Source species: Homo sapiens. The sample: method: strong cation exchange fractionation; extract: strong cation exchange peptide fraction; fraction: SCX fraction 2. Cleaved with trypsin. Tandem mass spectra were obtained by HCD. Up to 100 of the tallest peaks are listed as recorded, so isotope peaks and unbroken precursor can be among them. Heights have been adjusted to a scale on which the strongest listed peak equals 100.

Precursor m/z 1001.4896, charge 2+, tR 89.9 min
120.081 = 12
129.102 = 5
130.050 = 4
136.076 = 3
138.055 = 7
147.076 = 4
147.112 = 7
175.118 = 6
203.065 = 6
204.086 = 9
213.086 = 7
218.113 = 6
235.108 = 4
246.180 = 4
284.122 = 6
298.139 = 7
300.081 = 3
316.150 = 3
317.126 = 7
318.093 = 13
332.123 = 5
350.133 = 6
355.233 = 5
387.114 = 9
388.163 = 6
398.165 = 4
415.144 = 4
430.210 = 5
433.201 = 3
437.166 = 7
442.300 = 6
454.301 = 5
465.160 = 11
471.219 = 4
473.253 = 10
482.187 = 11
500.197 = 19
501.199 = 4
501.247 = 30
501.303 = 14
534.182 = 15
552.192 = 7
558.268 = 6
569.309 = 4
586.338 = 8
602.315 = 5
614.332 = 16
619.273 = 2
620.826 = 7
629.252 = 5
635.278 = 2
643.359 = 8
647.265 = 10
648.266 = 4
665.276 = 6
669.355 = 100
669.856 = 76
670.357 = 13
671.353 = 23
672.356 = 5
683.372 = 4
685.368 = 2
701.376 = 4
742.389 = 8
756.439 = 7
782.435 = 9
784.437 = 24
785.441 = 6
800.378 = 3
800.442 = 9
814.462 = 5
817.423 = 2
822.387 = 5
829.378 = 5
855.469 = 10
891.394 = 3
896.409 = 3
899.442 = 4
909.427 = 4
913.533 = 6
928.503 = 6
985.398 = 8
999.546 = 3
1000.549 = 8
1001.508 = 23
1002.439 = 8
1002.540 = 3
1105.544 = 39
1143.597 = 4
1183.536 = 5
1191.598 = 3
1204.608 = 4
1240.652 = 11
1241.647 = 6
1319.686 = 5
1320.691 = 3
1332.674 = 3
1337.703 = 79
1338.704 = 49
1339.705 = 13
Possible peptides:
  DSDFSLPPGSASGPTGSPVVK (very high)
Modified residues: none
Monoisotopic mass: 2000.9691 Da
Mass error: -2.2 ppm
Matched intensity: 49%
Bonds covered: 12 of 20
Protein: Protein PRRC2B (PRRC2B, Q5JSZ5)
Taxon: Homo sapiens
Observed mass: 2000.965 Da
Fragment annotation: F immonium 120.081, y1-18 129.102, y1 147.112, b2 203.065, y2 246.180, b3-18 300.081, b3 318.093, internal SDF-18 332.123, internal SDF 350.133, a4 437.166, y4 442.300, b4 465.160, b5-18 534.182, b5 552.192, y14^2 620.826, b6-18 647.265, b6-18 M+1 648.266, b6 665.276, y15^2 669.355, y15^2 M+1 669.856, y15^2 M+2 670.357, y10 928.503, y11 999.546, y13 1143.597, y14 1240.652, y14 M+1 1241.647, y15-18 1319.686, y15-18 M+1 1320.691, y15 1337.703, y15 M+1 1338.704, y15 M+2 1339.705